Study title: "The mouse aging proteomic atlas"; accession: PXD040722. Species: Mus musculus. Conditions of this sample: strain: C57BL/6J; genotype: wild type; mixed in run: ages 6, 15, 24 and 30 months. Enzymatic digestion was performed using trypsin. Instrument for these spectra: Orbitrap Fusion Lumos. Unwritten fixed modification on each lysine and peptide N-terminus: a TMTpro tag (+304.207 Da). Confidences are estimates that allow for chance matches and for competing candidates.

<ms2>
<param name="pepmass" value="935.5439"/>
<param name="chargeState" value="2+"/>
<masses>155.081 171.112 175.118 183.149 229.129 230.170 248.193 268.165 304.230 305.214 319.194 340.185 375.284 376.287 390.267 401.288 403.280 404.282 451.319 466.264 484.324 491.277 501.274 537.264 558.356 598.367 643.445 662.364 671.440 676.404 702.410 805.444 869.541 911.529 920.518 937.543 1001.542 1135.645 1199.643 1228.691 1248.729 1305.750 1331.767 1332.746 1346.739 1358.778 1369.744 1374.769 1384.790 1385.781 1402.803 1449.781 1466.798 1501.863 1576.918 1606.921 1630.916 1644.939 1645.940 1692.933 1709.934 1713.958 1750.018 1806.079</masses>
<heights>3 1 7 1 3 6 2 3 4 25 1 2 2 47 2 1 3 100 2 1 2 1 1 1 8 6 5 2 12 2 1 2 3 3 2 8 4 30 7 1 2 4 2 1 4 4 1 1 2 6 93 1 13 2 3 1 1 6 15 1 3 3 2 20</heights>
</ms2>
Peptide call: VPGLPTPIENM[Oxidation]ILR, very high, 99%
Molecular formula: C78[13C]7H145N19[15N]2O23S; Calculated mass: 1869.0718 Da; Mass error: +0.7 ppm; Matched intensity: 77%; Cleavages seen: 8 of 13; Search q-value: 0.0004; Protein match: Pre-mRNA-processing-splicing factor 8 (Prpf8, Q99PV0); Organism: Mus musculus
Interpreted peaks: 404.282 (b(1)+); 1402.803 (y(13)-CH4SO+); 376.287 (a(1)+); 1135.645 (y(10)-CH4SO+); 305.214 (cleaved tag); 1466.798 (y(13)+); 671.440 (b(4)+); 937.543 (y(8)-CH4SO+); 558.356 (b(3)+); 1199.643 (y(10)+); 175.118 (y(1)+); 598.367 (y(5)-CH4SO+); 643.445 (a(4)+); 1001.542 (y(8)+); 1305.750 (y(12)-CH4SO+); 869.541 (b(6)+); 155.081 (int(PG)); 268.165 (int(PGL)); 340.185 (int(PIE)); 484.324 (y(4)-CH4SO+); 1248.729 (y(11)-CH4SO+); 662.364 (y(5)+); 1449.781 (y(13)-NH3+); 171.112 (int(GL)); 466.264 (int(PGLPT)); 1369.744 (y(12)+); 501.274 (y(8)++); 401.288 (y(3)+)